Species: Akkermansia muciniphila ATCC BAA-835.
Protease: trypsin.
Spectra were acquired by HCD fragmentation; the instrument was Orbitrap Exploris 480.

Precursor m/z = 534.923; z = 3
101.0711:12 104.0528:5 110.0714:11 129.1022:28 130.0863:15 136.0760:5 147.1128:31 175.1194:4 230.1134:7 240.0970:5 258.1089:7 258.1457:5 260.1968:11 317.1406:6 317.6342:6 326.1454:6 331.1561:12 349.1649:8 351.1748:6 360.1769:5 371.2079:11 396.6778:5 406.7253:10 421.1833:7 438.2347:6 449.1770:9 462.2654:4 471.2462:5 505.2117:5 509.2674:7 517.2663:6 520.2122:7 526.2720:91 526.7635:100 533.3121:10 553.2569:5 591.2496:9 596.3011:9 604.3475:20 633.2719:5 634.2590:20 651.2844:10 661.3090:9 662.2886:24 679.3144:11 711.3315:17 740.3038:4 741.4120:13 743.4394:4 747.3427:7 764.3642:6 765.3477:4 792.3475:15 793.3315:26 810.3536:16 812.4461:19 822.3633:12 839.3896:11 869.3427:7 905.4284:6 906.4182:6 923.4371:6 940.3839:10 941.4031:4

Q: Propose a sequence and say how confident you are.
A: QQHQEIQDSAYQK
Confidence: confident
Runners-up: none found

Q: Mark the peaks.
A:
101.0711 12 a1
104.0528 5 unknown
110.0714 11 Imm-H
129.1022 28 y1-H2O
130.0863 15 y1-NH3
136.0760 5 Imm-Y
147.1128 31 y1
175.1194 4 unknown
230.1134 7 unknown
240.0970 5 b2-NH3
258.1089 7 unknown
258.1457 5 y2-NH3
260.1968 11 unknown
317.1406 6 b5-H2O++
317.6342 6 b5-NH3++
326.1454 6 b5++
331.1561 12 unknown
349.1649 8 unknown
351.1748 6 unknown
360.1769 5 unknown
371.2079 11 unknown
396.6778 5 unknown
406.7253 10 unknown
421.1833 7 unknown
438.2347 6 y3
449.1770 9 unknown
462.2654 4 unknown
471.2462 5 unknown
505.2117 5 b4-NH3
509.2674 7 y4
517.2663 6 unknown
520.2122 7 unknown
526.2720 91 unknown
526.7635 100 unknown
533.3121 10 unknown
553.2569 5 unknown
591.2496 9 unknown
596.3011 9 y5
604.3475 20 unknown
633.2719 5 b5-H2O
634.2590 20 b5-NH3
651.2844 10 b5
661.3090 9 unknown
662.2886 24 unknown
679.3144 11 unknown
711.3315 17 y6
740.3038 4 unknown
741.4120 13 unknown
743.4394 4 unknown
747.3427 7 b6-NH3
764.3642 6 b6
765.3477 4 unknown
792.3475 15 unknown
793.3315 26 unknown
810.3536 16 unknown
812.4461 19 unknown
822.3633 12 y7-NH3
839.3896 11 y7
869.3427 7 unknown
905.4284 6 unknown
906.4182 6 unknown
923.4371 6 unknown
940.3839 10 unknown
941.4031 4 unknown
Apparently also in the isolation window: QEAHAAAMIK (2+, m/z 535.28): b2 258.1089, y2 260.1968, y5 533.3121, y6 604.3475, b7 679.3144, y7 741.4120, b8 810.3536, y8 812.4461, b9 923.4371